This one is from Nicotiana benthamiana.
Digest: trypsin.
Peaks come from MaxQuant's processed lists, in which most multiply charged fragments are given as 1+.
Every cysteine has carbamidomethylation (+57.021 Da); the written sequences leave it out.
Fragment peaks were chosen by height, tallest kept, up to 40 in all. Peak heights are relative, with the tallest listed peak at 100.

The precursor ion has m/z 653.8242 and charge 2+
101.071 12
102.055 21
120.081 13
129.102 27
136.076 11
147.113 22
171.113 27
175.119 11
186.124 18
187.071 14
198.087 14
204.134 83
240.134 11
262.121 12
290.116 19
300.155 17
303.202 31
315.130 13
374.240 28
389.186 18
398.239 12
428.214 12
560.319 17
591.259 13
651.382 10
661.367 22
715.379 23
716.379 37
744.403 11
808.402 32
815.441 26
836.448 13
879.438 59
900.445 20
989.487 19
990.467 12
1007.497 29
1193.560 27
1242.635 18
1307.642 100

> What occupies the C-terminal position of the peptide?
K (lysine).

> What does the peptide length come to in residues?
A total of 12 residues.

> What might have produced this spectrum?
LGEQAM(ox)TWAVGK (very high)

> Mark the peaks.
- y(2)+, 204.134
- y(8)+, 879.438
- y(7)+, 808.402
- y(3)+, 303.202
- y(9)+, 1007.497
- y(4)+, 374.240
- b(2)+, 171.113
- y(11)+, 1193.560
- y(1)-H2O+, 129.102
- y(8)-CH4SO+, 815.441
- y(6)+, 661.367
- y(1)+, 147.113
- imm. E, 102.055
- y(9)-H2O+, 989.487
- y(2)-H2O+, 186.124
- y(5)+, 560.319
- b(3)+, 300.155
- int. GE, 187.071
- int. GEQ, 315.130
- b(4)+, 428.214
- imm. Q, 101.071
- y(9)-NH3+, 990.467
- y(7)-CH4SO+, 744.403